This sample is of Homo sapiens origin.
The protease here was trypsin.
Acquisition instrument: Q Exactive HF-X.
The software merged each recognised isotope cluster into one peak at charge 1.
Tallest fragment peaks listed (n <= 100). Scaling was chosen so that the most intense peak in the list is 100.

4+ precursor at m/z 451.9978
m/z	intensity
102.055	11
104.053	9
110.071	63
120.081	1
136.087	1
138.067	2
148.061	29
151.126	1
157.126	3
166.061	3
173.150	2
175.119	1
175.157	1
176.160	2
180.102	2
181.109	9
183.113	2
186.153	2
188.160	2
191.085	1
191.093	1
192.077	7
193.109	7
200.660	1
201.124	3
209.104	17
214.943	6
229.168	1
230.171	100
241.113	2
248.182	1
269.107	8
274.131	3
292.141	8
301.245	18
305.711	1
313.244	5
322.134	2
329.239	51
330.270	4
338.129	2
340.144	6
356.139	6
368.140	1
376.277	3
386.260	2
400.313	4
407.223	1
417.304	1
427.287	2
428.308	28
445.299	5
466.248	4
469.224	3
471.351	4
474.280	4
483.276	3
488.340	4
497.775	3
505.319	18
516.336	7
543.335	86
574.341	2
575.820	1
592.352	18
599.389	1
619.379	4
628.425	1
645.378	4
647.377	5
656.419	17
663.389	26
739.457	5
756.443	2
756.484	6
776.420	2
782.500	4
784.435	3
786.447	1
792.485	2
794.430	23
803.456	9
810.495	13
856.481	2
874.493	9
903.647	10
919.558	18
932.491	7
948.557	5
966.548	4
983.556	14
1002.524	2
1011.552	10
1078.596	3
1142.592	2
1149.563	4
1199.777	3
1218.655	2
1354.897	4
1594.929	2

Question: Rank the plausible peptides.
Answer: [TMT6plex]-VVDLM[Oxidation]AHMASK[TMT6plex]E
Confidence: very high

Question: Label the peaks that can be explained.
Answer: {"230.171": "tag ion", "543.335": "b3", "110.071": "immonium H", "329.239": "b1", "148.061": "y1", "428.308": "b2", "663.389": "y4", "794.430": "y5", "592.352": "y3", "505.319": "y2", "301.245": "a1", "656.419": "b4", "209.104": "internal-AH", "983.556": "a7", "810.495": "b6-64", "102.055": "immonium E", "1011.552": "b7", "181.109": "internal-AH-28", "104.053": "immonium M", "874.493": "b6", "803.456": "b5", "269.107": "internal-HM", "516.336": "internal-ASK[TMT6plex]", "340.144": "internal-AHM", "356.139": "internal-M[Oxidation]AH", "445.299": "internal-SK[TMT6plex]", "647.377": "internal-MASK[TMT6plex]", "739.457": "b5-64", "400.313": "a2", "1149.563": "y8", "645.378": "y4-18", "466.248": "y6^2+", "1078.596": "b8-64", "469.224": "internal-LM[Oxidation]AH", "856.481": "b6-18", "776.420": "y5-18", "427.287": "internal-SK[TMT6plex]-18", "1002.524": "y7", "241.113": "internal-HM-28", "574.341": "y3-18", "1142.592": "b8", "417.304": "internal-SK[TMT6plex]-28", "628.425": "a4"}

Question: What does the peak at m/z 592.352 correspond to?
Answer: For m/z 592.352, the assignment is y3: the last 3 residues (SKE), charge 1+.

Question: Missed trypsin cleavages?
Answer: Total missed: 1 (after K11).